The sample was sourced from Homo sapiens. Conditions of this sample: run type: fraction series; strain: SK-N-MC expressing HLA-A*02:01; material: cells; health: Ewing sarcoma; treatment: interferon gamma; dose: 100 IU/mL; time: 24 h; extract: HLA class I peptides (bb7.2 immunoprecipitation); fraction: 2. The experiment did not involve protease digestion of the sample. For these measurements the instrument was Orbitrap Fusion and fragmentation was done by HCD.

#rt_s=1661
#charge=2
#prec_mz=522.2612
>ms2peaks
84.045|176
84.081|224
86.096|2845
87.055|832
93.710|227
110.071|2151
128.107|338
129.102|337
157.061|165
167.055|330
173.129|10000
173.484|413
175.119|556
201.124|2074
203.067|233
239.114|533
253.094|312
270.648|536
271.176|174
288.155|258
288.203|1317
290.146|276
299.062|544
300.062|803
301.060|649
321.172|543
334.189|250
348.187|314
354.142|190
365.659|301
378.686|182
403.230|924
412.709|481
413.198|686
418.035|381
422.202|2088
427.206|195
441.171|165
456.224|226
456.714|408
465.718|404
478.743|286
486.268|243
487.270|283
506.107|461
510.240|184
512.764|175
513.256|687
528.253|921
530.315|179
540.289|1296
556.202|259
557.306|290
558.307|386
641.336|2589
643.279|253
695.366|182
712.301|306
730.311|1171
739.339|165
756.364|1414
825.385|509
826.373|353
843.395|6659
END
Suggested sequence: SLSDTHDRL (0.99)
Monoisotopic mass: 1042.5043 Da | Bond coverage: 8 of 8 | Protein: DNA repair and recombination protein RAD54-like (RAD54L, Q92698) | Residues: 671-679 | Taxon: Homo sapiens | Neutral mass: 1042.508 Da | Stretches of unproven order: none
Fragment assignments: imm. L/I (86.096), imm. H (110.071), a2 (173.129), b2 (201.124), internal SD (203.067), internal TH (239.114), internal HD (253.094), y4 2+ (270.648), y2-NH3 (271.176), b3 (288.155), y2 (288.203), y5 2+ (321.172), internal DTH (354.142), y6 2+ (378.686), y3 (403.230), y7-H2O 2+ (413.198), y7 2+ (422.202), internal SDTH (441.171), b8 2+ (456.714), y8 2+ (478.743), internal THDR (510.240), prec-H2O 2+ (513.256), y4 (540.289), y5 (641.336), y6-NH3 (739.339), y6 (756.364), y7-H2O (825.385), y7-NH3 (826.373), y7 (843.395)